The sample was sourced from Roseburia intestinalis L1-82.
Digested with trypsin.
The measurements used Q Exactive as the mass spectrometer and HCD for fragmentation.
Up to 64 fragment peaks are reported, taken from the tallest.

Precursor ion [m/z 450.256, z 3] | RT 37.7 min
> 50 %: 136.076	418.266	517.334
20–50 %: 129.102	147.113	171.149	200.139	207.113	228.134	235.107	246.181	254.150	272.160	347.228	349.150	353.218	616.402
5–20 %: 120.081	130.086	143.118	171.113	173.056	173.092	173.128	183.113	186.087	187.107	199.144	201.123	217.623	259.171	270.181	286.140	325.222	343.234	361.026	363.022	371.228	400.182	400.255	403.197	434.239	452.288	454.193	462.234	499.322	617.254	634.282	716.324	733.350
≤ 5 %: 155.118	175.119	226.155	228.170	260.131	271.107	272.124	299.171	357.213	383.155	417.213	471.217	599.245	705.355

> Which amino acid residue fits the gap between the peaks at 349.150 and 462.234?
Peak-to-peak difference 113.084; matches leucine or isoleucine (L/I), residue mass 113.084.

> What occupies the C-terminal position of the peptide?
The residue is lysine (K).

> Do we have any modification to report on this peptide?
The answer is no.

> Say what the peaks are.
ion	m/z
y5	517.33
immonium Y	136.08
y4	418.27
y6	616.40
y1	147.11
b3	349.15
int VAT-H2O	254.15
y1-H2O	129.10
y2	246.18
int VV-CO	171.15
y3	347.23
int VAT	272.16
int NI-CO	200.14
a2	207.11
b2	235.11
int NI	228.13
y4-H2O	400.26
y1-NH3	130.09
int VV	199.14
b6	634.28
a4	434.24
int IG	171.11
int NIGD	400.18
b6-NH3	617.25
int VVAT	371.23
b4	462.23
b7	733.35
b7-NH3	716.32
int IG-CO	143.12
int AN	186.09
y5-H2O	499.32
int IGD	286.14
int GD	173.06
int AT	173.09
y4-NH3(2+)	201.12
int VVA	270.18
y5(2+)	259.17
y2-H2O	228.17
int GDV	272.12
a7	705.36
int ANI	299.17

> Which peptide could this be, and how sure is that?
YANIGDVVVATVK
Certainty: 99%

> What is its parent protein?
Large ribosomal subunit protein uL14 (rplN, C7GCZ5), residues 32 to 44.

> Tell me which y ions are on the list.
y1, y2, y3, y4, y5 and y6.

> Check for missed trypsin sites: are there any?
Zero.